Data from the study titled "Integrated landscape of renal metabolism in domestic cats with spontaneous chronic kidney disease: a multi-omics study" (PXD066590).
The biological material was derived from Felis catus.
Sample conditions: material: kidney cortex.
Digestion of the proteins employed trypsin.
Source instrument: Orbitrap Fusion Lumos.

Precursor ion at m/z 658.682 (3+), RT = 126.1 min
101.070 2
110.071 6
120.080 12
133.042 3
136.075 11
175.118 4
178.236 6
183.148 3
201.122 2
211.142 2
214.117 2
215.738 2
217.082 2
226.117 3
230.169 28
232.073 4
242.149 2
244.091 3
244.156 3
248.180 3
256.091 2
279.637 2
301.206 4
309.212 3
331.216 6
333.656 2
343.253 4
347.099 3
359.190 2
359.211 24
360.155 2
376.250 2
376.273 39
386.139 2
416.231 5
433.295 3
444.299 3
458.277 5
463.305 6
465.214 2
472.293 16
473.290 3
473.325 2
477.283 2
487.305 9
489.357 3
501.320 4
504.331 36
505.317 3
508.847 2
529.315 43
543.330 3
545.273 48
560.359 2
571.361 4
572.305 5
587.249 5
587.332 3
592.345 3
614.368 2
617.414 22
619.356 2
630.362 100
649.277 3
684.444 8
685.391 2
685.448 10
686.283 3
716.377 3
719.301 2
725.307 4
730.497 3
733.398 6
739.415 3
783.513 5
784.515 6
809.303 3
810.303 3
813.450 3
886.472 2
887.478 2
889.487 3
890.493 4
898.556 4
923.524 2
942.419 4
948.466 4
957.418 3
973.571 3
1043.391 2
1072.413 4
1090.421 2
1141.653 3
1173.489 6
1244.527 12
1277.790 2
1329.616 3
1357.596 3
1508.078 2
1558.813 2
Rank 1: AC[Carbamidomethyl]DLVHNFTDAIIQK[TMT6plex]
Estimated probability: 99%
Alternatives: none close
Elemental formula: C84[13C]4H141N22[15N]O26S
Explained intensity: 30%
Backbone bonds with an ion: 8 of 14
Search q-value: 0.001
Species: Felis catus
Measured neutral mass: 1973.024 Da
Stretches of unproven order: A1-C2, L4-F8, T9-D10
Peaks accounted for:
ion	m/z
y1	376.273
y2	504.331
cleaved tag	230.169
y3	617.414
imm F	120.080
b11	1244.527
y2-NH3	487.305
imm H	110.071
b10	1173.489
y5-NH3	784.515
b10²⁺	587.249
y6-H2O	898.556
b2	232.073
y2-NH3²⁺	244.156
y4	730.497
b8	957.418
b3	347.099
y3²⁺	309.212
imm C(cam)	133.042
imm Q	101.070